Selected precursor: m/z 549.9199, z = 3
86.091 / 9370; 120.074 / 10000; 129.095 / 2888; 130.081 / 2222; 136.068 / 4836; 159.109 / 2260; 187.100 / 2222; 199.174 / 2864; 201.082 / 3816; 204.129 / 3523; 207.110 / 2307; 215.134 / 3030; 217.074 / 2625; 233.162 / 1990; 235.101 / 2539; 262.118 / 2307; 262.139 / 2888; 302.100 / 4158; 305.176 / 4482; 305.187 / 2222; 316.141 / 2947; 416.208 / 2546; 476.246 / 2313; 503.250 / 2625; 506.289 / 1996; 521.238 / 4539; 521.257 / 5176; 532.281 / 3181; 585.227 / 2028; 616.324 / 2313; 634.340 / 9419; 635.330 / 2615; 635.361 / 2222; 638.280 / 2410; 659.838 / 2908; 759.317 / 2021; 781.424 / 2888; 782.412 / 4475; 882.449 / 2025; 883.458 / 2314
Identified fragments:
ion	m/z
int DDA	302.100
y3	305.187
y4-H2O	416.208
y5-H2O	503.250
y5	521.257
y6-H2O	616.324
y6	634.340
y7	781.424
y8	882.449
Likeliest peptide: AEDDAYTTFISETGK (strong)
Molecular formula: C71H106N16O29
Calculated monoisotopic mass: 1646.7312 Da
Mass error: +4.1 ppm
Cleavages seen: 5 of 14
Observed mass: 1646.738 Da
Order not fixed by the main ion series: A1-T7, S11-E12, T13-K15

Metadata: Derived from Homo sapiens. Proteome profiling of a human induced pluripotent stem cell line by one-shot nano LC-MS/MS using meter-scale monolithic silica capillary columns. The study assesses the depth and speed of single-run proteome analysis rather than comparing biological conditions. Sample details: strain: 201B7 (induced pluripotent stem cell line); material: cells. enzyme=trypsin. Mass spectrometer used: TripleTOF 5600.